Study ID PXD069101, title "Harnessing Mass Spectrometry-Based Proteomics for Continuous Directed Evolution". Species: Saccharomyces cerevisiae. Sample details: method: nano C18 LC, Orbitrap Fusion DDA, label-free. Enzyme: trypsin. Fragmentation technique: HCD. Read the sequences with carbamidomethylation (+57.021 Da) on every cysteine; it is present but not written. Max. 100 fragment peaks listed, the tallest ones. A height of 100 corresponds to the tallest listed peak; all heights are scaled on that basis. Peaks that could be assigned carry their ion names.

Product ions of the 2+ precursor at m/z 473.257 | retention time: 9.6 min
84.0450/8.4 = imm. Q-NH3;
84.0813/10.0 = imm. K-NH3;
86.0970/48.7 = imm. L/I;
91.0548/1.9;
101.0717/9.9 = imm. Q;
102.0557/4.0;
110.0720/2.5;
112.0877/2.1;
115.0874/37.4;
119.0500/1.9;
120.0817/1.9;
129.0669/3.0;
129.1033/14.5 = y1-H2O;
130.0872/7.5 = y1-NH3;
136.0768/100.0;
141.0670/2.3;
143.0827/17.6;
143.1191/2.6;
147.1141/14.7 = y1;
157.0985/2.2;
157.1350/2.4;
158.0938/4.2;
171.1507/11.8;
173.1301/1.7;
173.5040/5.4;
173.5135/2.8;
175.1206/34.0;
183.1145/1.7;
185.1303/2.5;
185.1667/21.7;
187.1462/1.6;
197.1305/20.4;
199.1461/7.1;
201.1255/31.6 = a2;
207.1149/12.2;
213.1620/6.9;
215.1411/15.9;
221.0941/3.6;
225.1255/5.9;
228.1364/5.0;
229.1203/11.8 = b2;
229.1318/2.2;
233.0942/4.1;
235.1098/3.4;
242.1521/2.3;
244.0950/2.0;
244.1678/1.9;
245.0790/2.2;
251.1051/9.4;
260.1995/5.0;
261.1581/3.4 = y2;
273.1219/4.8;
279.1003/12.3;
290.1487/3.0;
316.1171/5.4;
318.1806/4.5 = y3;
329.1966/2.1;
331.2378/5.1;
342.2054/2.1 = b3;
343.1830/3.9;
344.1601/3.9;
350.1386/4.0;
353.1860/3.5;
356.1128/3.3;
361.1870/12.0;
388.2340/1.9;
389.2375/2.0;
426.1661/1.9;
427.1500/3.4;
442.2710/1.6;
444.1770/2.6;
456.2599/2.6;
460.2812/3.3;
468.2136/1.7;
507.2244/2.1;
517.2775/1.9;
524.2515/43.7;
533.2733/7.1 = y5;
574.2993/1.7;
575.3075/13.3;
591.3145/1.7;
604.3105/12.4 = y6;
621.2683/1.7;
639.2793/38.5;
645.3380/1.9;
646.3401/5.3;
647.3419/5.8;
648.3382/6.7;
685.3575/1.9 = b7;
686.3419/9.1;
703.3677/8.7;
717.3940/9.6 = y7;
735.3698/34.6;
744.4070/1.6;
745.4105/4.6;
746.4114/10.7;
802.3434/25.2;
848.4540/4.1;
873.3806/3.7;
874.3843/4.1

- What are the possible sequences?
  1. DLLASQGNK, probability 99%
Probable second peptide in the scan: AAYDYADR, charge 2, m/z 472.71; its peaks: b2 143.0827, y1 175.1206, y2 290.1487, y3 361.1870, y4 524.2515, y5 639.2793, y6 802.3434, y7 873.3806